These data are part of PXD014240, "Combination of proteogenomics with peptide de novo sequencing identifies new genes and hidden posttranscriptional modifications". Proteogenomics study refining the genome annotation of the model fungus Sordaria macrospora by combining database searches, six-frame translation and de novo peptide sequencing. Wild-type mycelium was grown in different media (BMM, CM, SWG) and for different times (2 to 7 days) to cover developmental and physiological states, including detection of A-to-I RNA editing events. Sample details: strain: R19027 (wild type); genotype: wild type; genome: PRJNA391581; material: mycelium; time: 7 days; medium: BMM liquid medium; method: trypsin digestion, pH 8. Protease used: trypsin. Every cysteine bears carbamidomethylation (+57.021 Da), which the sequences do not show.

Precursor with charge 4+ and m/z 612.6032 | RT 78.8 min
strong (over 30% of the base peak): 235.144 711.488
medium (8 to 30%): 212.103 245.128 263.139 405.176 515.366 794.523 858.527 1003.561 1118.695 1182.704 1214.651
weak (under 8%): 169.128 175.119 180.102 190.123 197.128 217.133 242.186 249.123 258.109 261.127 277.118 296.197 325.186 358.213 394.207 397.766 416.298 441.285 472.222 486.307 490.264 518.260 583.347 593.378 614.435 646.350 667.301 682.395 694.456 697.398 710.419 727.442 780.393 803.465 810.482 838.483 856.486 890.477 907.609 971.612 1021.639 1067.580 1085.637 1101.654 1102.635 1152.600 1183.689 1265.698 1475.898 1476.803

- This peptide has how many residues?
  20 residues long.

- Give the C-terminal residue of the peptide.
  R (arginine).

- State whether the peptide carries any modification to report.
  Yes. What should be reported: oxidation on M14.

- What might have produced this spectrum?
  YVFEQLKPFLPNIM(+15.99)PVVIKR (99%)

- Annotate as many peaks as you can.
  y6 711.488, a2 235.144, y10 1182.704, y7 858.527, PN internal 212.103, b2 263.139, y7-CH4SO 794.523, y4 515.366, FEQ internal 405.176, b2-H2O 245.128, PFL internal 358.213, y8(2+) 486.307, y1 175.119, FE internal 277.118, PNIM(+15.99) internal 472.222, LPN internal 325.186, FEQL internal 518.260, b10 1265.698, y3 416.298, FE-CO internal 249.123, y5 614.435, b6 780.393, y8-CH4SO 907.609, y8 971.612, y6-NH3 694.456, PV internal 197.128, LK internal 242.186, PFLPNI internal 682.395, PVV internal 296.197, b7-H2O 890.477, EQ internal 258.109, IM(+15.99) internal 261.127, b9 1152.600, y10-NH3(2+) 583.347

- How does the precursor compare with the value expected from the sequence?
  With a calculated m/z of 612.6025, the error comes to +1.1 ppm.

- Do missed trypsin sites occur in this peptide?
  1, C-terminal to K19.